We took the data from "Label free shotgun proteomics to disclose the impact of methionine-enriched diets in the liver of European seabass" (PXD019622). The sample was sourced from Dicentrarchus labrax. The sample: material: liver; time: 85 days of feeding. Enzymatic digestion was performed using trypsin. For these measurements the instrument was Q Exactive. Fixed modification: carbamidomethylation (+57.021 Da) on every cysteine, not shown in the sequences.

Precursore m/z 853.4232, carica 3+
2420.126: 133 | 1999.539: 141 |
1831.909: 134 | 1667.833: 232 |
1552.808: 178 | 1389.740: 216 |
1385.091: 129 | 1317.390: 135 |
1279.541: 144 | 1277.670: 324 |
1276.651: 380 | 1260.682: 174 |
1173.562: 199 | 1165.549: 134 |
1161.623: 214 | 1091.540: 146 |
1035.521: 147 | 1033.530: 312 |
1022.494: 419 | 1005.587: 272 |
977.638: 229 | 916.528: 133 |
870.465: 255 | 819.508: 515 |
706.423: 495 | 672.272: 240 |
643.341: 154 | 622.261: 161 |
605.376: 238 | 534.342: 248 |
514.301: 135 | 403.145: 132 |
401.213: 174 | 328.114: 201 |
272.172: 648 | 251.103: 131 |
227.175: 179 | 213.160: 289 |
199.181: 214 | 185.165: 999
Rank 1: VLGTEDLYDYIDKYNIELEPR
Estimated confidence: 0.99
PTMs: none
Calculated mass: 2557.2588 Da
Matched intensity: 45%
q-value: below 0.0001
Organism: Dicentrarchus labrax
Order not shown by the fragments: V1-L2, G3-Y8, N15-I16, P20-R21
Fragment assignments:
2420.126: 133 unknown | 1999.539: 141 unknown |
1831.909: 134 unknown | 1667.833: 232 y_13 |
1552.808: 178 y_12 | 1389.740: 216 y_11 |
1385.091: 129 unknown | 1317.390: 135 unknown |
1279.541: 144 unknown | 1277.670: 324 unknown |
1276.651: 380 y_10 | 1260.682: 174 unknown |
1173.562: 199 y_19^2+ | 1165.549: 134 unknown |
1161.623: 214 y_9 | 1091.540: 146 unknown |
1035.521: 147 unknown | 1033.530: 312 y_8 |
1022.494: 419 unknown | 1005.587: 272 unknown |
977.638: 229 unknown | 916.528: 133 unknown |
870.465: 255 y_7 | 819.508: 515 unknown |
706.423: 495 unknown | 672.272: 240 unknown |
643.341: 154 y_5 | 622.261: 161 unknown |
605.376: 238 unknown | 534.342: 248 unknown |
514.301: 135 y_4 | 403.145: 132 int. GTED |
401.213: 174 y_3 | 328.114: 201 unknown |
272.172: 648 y_2 | 251.103: 131 unknown |
227.175: 179 unknown | 213.160: 289 b_2 |
199.181: 214 unknown | 185.165: 999 a_2